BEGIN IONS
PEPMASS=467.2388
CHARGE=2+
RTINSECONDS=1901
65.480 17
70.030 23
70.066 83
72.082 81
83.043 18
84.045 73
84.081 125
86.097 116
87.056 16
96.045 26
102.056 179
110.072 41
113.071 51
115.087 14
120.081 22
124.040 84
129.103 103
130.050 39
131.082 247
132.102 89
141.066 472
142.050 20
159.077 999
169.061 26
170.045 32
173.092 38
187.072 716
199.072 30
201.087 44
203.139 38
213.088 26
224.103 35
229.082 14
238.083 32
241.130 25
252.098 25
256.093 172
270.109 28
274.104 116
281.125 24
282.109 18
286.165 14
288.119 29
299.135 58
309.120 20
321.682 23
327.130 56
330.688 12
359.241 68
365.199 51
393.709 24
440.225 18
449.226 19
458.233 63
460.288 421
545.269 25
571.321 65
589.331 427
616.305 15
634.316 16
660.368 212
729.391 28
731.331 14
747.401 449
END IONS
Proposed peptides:
  GESAETRAL | 99%
Molecular formula: C37H64N12O16; Precursor error: +7.2 ppm; Intensity explained: 70%; Bond coverage: 7 of 8; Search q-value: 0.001; Precursor neutral mass: 932.463 Da
Peak assignments:
- y1, 132.102
- y2, 203.139
- y3, 359.241
- y4, 460.288
- y5, 589.331
- y6, 660.368
- y6++, 330.688
- y7, 747.401
- b2, 187.072
- b3, 274.104
- b7, 731.331
- y5-H2O, 571.321
- y5-H2O++, 286.165
- y6-H2O++, 321.682
- y7-H2O, 729.391
- y7-H2O++, 365.199
- b2-H2O, 169.061
- b3-H2O, 256.093
- b4-H2O, 327.130
- a2, 159.077
- p-H2O++, 458.233
- int(AE-CO), 173.092
- int(AE), 201.087
- int(ESA-H2O), 270.109
- int(ESA), 288.119
- imm E-H2O, 84.045
- imm L/I, 86.097
- imm E, 102.056

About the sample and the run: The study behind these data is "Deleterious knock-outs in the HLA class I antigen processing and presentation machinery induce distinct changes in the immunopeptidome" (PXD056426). In terms of species, the sample is from Homo sapiens. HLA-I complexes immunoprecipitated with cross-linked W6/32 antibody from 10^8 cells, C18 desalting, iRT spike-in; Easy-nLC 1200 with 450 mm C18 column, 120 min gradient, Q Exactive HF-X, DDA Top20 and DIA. Undigested sample; no protease applied. How were the ions fragmented? By HCD.